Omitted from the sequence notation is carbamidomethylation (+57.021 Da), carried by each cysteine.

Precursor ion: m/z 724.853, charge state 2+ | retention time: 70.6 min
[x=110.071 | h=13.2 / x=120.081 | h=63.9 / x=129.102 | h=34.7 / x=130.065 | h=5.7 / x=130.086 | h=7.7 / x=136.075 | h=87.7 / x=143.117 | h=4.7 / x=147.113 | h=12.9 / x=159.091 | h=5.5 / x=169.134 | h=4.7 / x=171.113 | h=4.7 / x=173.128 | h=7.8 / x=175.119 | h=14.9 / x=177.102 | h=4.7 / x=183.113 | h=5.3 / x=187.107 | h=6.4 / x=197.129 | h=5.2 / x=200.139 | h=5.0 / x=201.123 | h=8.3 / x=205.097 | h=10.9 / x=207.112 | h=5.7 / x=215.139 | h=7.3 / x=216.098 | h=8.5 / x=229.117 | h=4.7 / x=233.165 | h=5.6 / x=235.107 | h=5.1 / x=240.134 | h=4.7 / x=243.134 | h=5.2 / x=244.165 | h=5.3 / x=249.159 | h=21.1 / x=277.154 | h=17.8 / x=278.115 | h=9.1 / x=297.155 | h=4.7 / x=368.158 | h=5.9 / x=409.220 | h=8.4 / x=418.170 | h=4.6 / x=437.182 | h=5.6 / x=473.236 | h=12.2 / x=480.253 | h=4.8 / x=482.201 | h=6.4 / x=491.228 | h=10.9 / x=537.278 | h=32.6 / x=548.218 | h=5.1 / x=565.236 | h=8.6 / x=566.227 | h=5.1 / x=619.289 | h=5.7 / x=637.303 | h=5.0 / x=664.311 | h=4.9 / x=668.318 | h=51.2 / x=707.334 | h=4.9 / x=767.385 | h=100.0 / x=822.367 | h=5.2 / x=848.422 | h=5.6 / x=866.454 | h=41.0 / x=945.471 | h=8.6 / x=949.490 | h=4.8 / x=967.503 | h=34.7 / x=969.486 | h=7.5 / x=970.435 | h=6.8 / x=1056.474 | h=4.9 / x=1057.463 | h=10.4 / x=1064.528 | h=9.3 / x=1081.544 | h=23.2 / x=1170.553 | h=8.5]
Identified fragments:
y1 175.119
y3 409.220
y4 480.253
y5 537.278
y6 668.318
y7 767.385
y8 866.454
y9 967.503
y10 1081.544
b2 205.097
b3 368.158
b4 482.201
y9-H2O 949.490
y10-NH3 1064.528
b5-H2O 565.236
b5-NH3 566.227
b6-H2O 664.311
a2 177.102
internal-TV-CO 173.128
internal-TV-H2O 183.113
internal-TV 201.123
internal-SF-CO 207.112
internal-NT 216.098
internal-SF 235.107
internal-YN 278.115
Imm-F 120.081
Imm-Y 136.075
Proposed sequence: FGYNTVVMGASFR
ID confidence: very high
Modifications: none
Elemental formula: C66H97N17O18S
Matched intensity: 66%
Cleavages seen: 10 of 12
Protein match: Transaldolase (100115508, A0A7M7H4K4)
Protein positions: 227-239
Taxon: Nasonia vitripennis
Observed mass: 1447.691 Da
Order taken from the database: F1-G2, S11-F12

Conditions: Derived from Nasonia vitripennis. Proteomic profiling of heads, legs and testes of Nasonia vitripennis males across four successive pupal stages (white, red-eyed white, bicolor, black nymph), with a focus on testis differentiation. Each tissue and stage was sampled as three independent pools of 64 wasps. Enzyme: trypsin. The spectra were recorded on Q Exactive HF.